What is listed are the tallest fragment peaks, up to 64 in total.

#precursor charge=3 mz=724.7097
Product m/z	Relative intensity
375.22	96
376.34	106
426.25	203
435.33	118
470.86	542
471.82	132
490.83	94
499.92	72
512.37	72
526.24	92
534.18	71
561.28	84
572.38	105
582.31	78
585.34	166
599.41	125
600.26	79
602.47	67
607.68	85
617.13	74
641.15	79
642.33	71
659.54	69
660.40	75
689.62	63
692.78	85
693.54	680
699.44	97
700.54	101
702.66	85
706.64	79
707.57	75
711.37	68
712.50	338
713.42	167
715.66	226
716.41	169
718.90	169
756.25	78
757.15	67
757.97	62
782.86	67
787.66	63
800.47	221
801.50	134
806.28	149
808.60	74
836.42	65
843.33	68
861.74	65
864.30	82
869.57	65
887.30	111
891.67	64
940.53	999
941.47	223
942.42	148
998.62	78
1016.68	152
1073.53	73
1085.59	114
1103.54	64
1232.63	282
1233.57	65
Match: (+229.16)-EIIGGTSESEPMLSHTVR
Certainty: 0.99
Matched intensity: 50%
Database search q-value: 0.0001
Taxon: Homo sapiens
Fragment annotation: 375.22 (y3), 470.86 (y8++), 512.37 (y4), 582.31 (y5-NH3), 585.34 (b3), 599.41 (y5), 699.44 (b5), 712.50 (y6), 713.42 (y6 iso1), 718.90 (parent-H2O+++), 787.66 (b13++), 800.47 (b6), 801.50 (b6 iso1), 843.33 (y7), 869.57 (b7-H2O), 940.53 (y8), 941.47 (y8 iso1), 998.62 (b8-H2O), 1016.68 (b8), 1085.59 (b9-H2O), 1103.54 (b9), 1232.63 (b10), 1233.57 (b10 iso1)

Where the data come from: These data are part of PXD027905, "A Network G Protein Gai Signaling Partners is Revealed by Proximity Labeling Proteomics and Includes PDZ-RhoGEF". Sample: Homo sapiens. The proteins had been digested by trypsin. For these measurements the instrument was Orbitrap Fusion and fragmentation was done by CID. Fragment m/z values are accurate only to about 0.5.